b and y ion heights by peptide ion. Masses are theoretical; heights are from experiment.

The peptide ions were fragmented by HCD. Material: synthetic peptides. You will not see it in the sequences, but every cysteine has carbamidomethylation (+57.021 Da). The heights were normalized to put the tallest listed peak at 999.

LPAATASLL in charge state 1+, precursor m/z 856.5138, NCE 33
211.14  704 "b2"
282.18  861 "b3"
353.22  974 "b4"
454.27  545 "b5"
525.30  555 "b6"
612.34  999 "b7"
725.42  354 "b8"
743.43  256 "y8"

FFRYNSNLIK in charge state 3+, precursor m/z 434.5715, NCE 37
147.11  999 "y1"
226.13  23 "b3++"
244.17  24 "y4++"
260.20  421 "y2"
295.14  53 "b2"
373.28  98 "y3"
408.20  23 "b6++"
451.25  254 "b3"
487.32  59 "y4"
504.29  38 "y8++"
574.36  83 "y5"
577.82  124 "y9++"
614.31  110 "b4"
688.40  25 "y6"
728.35  119 "b5"
815.38  99 "b6"
929.43  290 "b7"

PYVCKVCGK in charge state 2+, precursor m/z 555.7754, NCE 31
147.11  70 "y1"
204.13  115 "y2"
261.12  705 "b2"
360.19  133 "b3"
364.16  245 "y3"
376.18  59 "y6++"
425.72  130 "y7++"
463.23  126 "y4"
507.25  371 "y8++"
520.22  56 "b4"
591.33  130 "y5"
648.32  57 "b5"
747.39  67 "b6"
751.36  587 "y6"
850.43  999 "y7"
907.42  42 "b7"
964.44  13 "b8"
1013.49  368 "y8"